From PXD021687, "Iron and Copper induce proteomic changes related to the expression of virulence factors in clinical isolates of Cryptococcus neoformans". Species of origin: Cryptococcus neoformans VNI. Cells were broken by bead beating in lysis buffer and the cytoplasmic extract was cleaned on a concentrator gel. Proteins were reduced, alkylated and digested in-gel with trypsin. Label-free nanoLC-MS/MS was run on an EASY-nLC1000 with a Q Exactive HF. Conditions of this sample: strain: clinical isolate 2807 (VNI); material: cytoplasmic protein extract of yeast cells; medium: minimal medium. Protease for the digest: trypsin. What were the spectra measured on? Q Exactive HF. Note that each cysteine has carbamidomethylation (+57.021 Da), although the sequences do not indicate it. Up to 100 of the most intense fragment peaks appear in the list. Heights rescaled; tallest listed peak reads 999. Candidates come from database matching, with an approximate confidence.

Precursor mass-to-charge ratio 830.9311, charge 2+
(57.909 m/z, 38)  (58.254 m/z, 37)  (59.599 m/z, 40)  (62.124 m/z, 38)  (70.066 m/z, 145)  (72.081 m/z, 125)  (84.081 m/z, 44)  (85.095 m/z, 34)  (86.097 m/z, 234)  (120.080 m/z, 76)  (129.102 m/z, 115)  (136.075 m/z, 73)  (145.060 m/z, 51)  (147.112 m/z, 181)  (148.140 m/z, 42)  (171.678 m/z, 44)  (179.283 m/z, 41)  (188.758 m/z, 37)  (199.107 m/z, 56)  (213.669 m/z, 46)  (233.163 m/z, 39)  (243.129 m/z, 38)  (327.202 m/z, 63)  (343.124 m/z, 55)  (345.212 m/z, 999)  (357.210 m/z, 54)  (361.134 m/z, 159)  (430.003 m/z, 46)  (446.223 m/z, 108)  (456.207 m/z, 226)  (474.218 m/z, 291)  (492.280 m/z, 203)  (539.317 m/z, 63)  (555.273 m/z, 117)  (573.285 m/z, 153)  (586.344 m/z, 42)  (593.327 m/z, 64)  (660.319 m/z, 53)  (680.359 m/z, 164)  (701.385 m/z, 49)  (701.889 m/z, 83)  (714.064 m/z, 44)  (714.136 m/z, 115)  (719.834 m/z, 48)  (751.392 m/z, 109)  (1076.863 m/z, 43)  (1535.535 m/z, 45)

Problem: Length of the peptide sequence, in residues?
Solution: 16 residues.

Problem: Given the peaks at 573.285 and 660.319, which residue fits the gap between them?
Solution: The spacing of 87.034 matches serine (S), whose residue mass is 87.032.

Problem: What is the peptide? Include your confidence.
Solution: GSDTLVSHLASTFPTK, 99%

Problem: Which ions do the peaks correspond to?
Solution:
147.112  y1
345.212  y3
492.280  y4
593.327  y5
680.359  y6
751.392  y7
701.385  y13 2+
145.060  b2
361.134  b4
474.218  b5
573.285  b6
660.319  b7
129.102  y1-H2O
327.202  y3-H2O
343.124  b4-H2O
456.207  b5-H2O
555.273  b6-H2O
446.223  a5
199.107  internal PT
70.066  Imm-P
72.081  Imm-V
84.081  Imm-K-NH3
86.097  Imm-L/I
120.080  Imm-F
701.889  y13 2+ isotope

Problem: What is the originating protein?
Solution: Dienelactone hydrolase domain-containing protein (CNAG_04443, J9VSC3), residues 135 to 150.

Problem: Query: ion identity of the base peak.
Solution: Ion: y3. m/z: 345.212. Corresponds to the last 3 residues (PTK), charge 1+.